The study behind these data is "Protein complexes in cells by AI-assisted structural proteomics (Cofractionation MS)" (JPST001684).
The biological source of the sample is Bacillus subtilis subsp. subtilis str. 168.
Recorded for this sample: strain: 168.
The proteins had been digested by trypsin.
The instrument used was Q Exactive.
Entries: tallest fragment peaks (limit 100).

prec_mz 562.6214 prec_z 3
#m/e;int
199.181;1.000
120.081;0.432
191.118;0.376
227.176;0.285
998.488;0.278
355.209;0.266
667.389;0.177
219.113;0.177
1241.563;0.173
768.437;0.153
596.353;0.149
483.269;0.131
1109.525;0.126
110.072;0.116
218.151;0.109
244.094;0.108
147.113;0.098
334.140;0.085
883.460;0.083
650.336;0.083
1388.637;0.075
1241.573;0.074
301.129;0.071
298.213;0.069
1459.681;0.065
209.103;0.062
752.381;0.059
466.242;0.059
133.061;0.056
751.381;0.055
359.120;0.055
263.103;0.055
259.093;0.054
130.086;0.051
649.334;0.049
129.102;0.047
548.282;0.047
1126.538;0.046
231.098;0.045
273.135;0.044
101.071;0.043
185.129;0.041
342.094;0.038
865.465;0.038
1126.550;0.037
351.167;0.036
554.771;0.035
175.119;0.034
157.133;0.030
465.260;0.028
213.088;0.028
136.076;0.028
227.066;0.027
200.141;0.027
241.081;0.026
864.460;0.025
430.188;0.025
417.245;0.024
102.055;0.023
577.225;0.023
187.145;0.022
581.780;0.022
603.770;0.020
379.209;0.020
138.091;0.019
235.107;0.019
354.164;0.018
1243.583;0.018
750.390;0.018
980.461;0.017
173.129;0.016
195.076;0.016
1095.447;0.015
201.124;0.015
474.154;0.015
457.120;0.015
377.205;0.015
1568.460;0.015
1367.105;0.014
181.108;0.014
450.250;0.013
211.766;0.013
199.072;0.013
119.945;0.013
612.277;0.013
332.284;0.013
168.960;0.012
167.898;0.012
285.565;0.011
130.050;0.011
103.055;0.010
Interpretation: LIAFDQDDTALQHAK 99%
PTMs: none; Mass error: +0.2 ppm; Explained intensity: 76%; Backbone bonds with an ion: 13 of 14; From protein: Ribosomal RNA small subunit methyltransferase H (rsmH, Q07876); Taxon: Bacillus subtilis; Observed mass: 1684.842 Da
Ions assigned: y1 147.113; y2 218.151; y3 355.209; y4 483.269; y5 596.353; y6 667.389; y7 768.437; y8 883.460; y9 998.488; y10 1126.550; y11 1241.573; y12 1388.637; y13 1459.681; b2 227.176; b3 298.213; y1-H2O 129.102; y1-NH3 130.086; y2-H2O 200.141; y2-NH3 201.124; y4-H2O 465.260; y4-NH3 466.242; y10-NH3 1109.525; y10-H2O++ 554.771; a2 199.181; int IA-CO 157.133; int HA-CO 181.108; int IA 185.129; int AF-CO 191.118; int HA 209.103; int AF 219.113; int FD-CO 235.107; int DQ 244.094; int FD 263.103; int AFD 334.140; int DQD 359.120; int LQH 379.209; Imm-Q 101.071; Imm-H 110.072; Imm-F 120.081